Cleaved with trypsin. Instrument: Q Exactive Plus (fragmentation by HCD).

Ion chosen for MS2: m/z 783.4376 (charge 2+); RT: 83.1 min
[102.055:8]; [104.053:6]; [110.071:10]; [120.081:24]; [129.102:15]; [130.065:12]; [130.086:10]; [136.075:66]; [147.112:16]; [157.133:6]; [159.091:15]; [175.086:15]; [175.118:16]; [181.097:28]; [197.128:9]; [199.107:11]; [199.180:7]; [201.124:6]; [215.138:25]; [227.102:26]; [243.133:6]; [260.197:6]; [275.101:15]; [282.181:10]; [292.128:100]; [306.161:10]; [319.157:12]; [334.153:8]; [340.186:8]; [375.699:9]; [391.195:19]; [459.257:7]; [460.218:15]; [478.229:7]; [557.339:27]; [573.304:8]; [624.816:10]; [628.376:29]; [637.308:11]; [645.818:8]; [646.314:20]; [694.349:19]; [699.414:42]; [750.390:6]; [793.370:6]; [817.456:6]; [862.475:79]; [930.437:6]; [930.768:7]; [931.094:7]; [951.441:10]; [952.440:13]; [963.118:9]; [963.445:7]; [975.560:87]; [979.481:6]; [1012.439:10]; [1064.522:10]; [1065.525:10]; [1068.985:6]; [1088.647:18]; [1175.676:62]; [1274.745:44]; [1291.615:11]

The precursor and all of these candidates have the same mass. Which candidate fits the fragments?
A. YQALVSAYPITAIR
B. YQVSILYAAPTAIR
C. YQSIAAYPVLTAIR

B
Series b and y, matched ions: 3 for A, 12 for B and 3 for C.

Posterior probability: 99%
Labelled peaks: 136.08 -> imm Y, 175.12 -> y1, 181.10 -> int PT-H2O, 199.11 -> int PT, 201.12 -> int SI, 275.10 -> b2-NH3, 292.13 -> b2, 391.20 -> b3, 460.22 -> b4-H2O, 478.23 -> b4, 557.34 -> y5, 573.30 -> b5-H2O, 628.38 -> y6, 699.41 -> y7, 862.48 -> y8, 975.56 -> y9, 1088.65 -> y10, 1175.68 -> y11, 1274.75 -> y12